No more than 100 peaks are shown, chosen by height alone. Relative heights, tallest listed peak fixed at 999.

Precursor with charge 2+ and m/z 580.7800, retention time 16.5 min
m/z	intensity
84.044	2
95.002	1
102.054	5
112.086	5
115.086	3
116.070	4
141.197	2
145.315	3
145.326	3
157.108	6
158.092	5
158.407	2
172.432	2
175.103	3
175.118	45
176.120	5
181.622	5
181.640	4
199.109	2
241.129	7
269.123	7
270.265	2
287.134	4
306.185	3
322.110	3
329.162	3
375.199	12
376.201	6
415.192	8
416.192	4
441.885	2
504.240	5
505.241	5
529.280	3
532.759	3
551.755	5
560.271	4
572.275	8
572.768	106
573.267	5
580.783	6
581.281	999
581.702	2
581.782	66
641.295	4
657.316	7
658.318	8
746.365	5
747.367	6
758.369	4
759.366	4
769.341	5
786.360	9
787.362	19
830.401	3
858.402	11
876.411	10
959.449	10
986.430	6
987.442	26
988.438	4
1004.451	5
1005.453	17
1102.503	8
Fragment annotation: 175.118 (y1+ +R); 375.199 (y3+ +AE); 504.240 (y4+ +E); 746.365 (y6+ +IE); 1004.451 (y8+ +EE); 415.192 (b3+ +REE); 657.316 (b5+ +IE); 329.162 (b5++); 786.360 (b6+ +E); 986.430 (b8+ +AE); 157.108 (y1-H2O+); 158.092 (y1-NH3+); 287.134 (y2-NH3+); 269.123 (b2-NH3+); 758.369 (a6+); 580.783 (prec++); 84.044 (immonium E-H2O); 102.054 (immonium E); 112.086 (immonium R-NH3); 176.120 (y1+ 13C); 376.201 (y3+ 13C); 416.192 (b3+ 13C)
Interpretation: REEIEEAER - 0.99
Calculated mass: 1159.5469 Da
Precursor error: -1.3 ppm
Intensity explained: 11%
Cleavages seen: 5 of 8
Precursor neutral mass: 1159.545 Da

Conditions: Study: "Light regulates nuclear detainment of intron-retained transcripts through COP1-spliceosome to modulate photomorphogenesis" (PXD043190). The sample analysed here came from Arabidopsis thaliana. Conditions of this sample: genotype: DCS3 overexpression (HA tag); treatment: immunoprecipitation bait DCS3 (HA tag). Proteolysis was carried out with trypsin. These are HCD spectra acquired on Orbitrap Fusion.